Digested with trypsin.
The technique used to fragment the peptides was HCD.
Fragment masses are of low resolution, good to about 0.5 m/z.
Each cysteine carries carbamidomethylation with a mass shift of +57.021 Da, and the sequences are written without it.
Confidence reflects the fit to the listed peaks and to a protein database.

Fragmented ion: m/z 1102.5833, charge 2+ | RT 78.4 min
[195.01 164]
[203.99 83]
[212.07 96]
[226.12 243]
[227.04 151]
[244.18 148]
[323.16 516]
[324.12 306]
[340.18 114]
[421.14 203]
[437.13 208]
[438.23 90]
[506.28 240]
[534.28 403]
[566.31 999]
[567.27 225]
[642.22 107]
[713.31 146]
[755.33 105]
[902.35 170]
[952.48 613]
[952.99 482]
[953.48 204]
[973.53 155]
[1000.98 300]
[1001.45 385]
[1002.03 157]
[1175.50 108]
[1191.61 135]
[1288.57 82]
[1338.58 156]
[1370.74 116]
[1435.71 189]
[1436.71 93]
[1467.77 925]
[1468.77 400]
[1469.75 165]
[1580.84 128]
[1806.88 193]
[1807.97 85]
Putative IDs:
#1 [Carbamyl]-CPPPELPGGPSVFIFPPKPK [fairly confident, 90%]
Mods: carbamylation on the N-terminus
Intensity explained: 50%
Backbone bonds with an ion: 10 of 19
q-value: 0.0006
Measured neutral mass: 2203.152 Da
Assigned peaks:
[195.01 164] none
[203.99 83] b1
[212.07 96] none
[226.12 243] y2-H2O
[227.04 151] none
[244.18 148] y2
[323.16 516] none
[324.12 306] none
[340.18 114] none
[421.14 203] none
[437.13 208] none
[438.23 90] none
[506.28 240] none
[534.28 403] none
[566.31 999] y5
[567.27 225] y5 13C
[642.22 107] none
[713.31 146] y6
[755.33 105] none
[902.35 170] none
[952.48 613] y18++
[952.99 482] none
[953.48 204] none
[973.53 155] y8
[1000.98 300] none
[1001.45 385] y19++
[1002.03 157] none
[1175.50 108] none
[1191.61 135] none
[1288.57 82] none
[1338.58 156] none
[1370.74 116] y13
[1435.71 189] none
[1436.71 93] none
[1467.77 925] y14
[1468.77 400] y14 13C
[1469.75 165] none
[1580.84 128] y15
[1806.88 193] y17
[1807.97 85] y17 13C